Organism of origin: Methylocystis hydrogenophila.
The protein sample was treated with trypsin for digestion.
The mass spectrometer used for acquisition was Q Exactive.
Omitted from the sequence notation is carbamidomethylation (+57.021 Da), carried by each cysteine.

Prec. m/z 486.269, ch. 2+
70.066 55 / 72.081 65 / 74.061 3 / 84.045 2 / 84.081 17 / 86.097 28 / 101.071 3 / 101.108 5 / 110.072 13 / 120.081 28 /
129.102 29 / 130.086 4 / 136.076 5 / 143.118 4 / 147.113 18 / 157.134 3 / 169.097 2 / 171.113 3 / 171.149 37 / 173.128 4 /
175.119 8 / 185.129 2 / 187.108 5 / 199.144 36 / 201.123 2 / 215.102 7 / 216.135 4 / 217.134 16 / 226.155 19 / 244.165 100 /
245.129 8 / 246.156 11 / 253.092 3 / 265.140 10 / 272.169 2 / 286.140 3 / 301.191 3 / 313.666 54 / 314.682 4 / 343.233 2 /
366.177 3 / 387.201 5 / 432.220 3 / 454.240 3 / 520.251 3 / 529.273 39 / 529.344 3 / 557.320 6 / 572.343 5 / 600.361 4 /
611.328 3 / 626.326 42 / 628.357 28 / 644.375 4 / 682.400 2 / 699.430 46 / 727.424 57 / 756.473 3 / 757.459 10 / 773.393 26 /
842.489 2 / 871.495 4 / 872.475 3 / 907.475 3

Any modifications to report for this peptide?
Modifications to report: none.

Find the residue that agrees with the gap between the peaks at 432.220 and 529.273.
The interval measures 97.053 and matches proline (P), residue mass 97.053.

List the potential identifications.
VVFPPGEAR
ID confidence: 0.99

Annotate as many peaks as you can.
72.081: Imm-V
70.066: Imm-P
313.666: y6^2+
626.326: y6
529.273: y5
171.149: a2
199.144: b2
120.081: Imm-F
773.393: y7
217.134: FP-CO internal
246.156: y2
265.140: y5^2+
175.119: y1
245.129: FP internal
387.201: y7^2+
432.220: y4
84.045: Imm-E-H2O

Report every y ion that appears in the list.
y1, y2, y4, y5, y6 and y7.

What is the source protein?
NADH-quinone oxidoreductase (LMG27198_15030, A0A9W6LRK9, Methylocystis echinoides), residues 577 to 585 (not unique: other genes encoding it, 2).

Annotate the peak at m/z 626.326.
The peak at m/z 626.326 belongs to y6, i.e. the last 6 residues (PPGEAR), charge 1+.